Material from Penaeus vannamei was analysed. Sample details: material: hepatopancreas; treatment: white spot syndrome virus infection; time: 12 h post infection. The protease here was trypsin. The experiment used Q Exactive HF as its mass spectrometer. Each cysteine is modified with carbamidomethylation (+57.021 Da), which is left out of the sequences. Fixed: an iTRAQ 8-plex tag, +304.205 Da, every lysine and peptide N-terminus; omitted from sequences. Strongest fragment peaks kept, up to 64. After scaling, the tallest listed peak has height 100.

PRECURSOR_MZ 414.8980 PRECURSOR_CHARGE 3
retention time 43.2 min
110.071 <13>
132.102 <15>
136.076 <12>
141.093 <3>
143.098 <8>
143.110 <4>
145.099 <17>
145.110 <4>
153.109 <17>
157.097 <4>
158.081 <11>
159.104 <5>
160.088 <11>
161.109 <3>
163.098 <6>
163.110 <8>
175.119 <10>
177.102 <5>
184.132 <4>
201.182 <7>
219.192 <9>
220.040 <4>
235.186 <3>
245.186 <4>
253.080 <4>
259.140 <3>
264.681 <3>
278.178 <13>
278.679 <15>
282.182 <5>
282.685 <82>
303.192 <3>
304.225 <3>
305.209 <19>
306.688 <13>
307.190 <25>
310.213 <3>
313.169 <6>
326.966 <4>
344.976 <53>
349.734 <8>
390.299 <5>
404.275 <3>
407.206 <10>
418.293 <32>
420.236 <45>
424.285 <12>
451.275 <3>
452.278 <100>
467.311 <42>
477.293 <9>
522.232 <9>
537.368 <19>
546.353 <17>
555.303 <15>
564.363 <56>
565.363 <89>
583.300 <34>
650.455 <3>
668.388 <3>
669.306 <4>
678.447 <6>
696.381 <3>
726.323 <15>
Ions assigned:
y1+ +R	175.119
y3+ +MT	407.206
y4+ +D	522.232
y5+ +F	669.306
y6+ +G	726.323
b1+ +I	418.293
y2-NH3+	259.140
a1+	390.299
intact tag	305.209
First choice: IVGFDMTR (90%)
Molecular formula: C48[13C]7H91N14[15N]O15S | Cleavages seen: 6 of 7 | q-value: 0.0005 | Source protein: Putative non-specific lipid-transfer protein (C7M84_018540, A0A3R7P855)